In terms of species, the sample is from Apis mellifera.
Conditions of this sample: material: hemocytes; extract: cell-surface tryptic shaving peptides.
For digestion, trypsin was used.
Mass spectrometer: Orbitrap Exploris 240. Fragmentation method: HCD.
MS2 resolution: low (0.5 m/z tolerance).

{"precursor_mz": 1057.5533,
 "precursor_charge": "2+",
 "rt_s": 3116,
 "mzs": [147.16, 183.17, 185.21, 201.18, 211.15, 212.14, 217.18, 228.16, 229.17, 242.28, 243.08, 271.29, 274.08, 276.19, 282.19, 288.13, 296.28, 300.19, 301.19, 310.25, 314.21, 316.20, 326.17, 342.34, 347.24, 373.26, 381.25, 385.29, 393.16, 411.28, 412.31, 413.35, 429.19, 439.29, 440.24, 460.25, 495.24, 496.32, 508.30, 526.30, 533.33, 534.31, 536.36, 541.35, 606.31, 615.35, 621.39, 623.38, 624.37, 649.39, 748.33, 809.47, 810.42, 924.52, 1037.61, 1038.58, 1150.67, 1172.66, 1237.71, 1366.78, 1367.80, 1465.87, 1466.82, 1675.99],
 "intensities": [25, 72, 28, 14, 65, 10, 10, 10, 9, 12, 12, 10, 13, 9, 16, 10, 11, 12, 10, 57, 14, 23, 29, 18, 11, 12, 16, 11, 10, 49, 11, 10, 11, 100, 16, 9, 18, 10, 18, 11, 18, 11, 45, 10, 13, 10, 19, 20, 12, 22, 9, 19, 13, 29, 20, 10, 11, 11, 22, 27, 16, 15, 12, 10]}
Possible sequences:
1. [-17.0265]-QVDLPLVESLLDSVQNAYK, 0.99
Mods: cyclisation to pyroglutamate on the N-terminus | Calculated monoisotopic mass: 2113.0943 Da | Matched intensity: 64% | Cleavages seen: 16 of 18 | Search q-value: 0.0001 | Protein match: V-type proton ATPase subunit E (LOC552720, A0A7M7R8S2) | Position in protein: 138-156 | Protein's organism: Apis mellifera | Measured neutral mass: 2113.092 Da
Ions assigned: 439.29 [b4] | 183.17 [a2] | 211.15 [b2] | 310.25 [y2] | 411.28 [a4] | 536.36 [b5] | 924.52 [y8] | 326.17 [b3] | 1366.78 [y12] | 147.16 [y1] | 649.39 [b6] | 1237.71 [y11] | 623.38 [y5] | 1037.61 [y9] | 809.47 [y7] | 621.39 [a6] | 495.24 [y4] | 508.30 [a5] | 440.24 [b4+i] | 1367.80 [y12+i] | 381.25 [y3] | 1465.87 [y13] | 606.31 [y5-NH3] | 1466.82 [y13+i] | 1172.66 [b11-H2O] | 1150.67 [y10] | 1675.99 [y15] | 1038.58 [y9+i]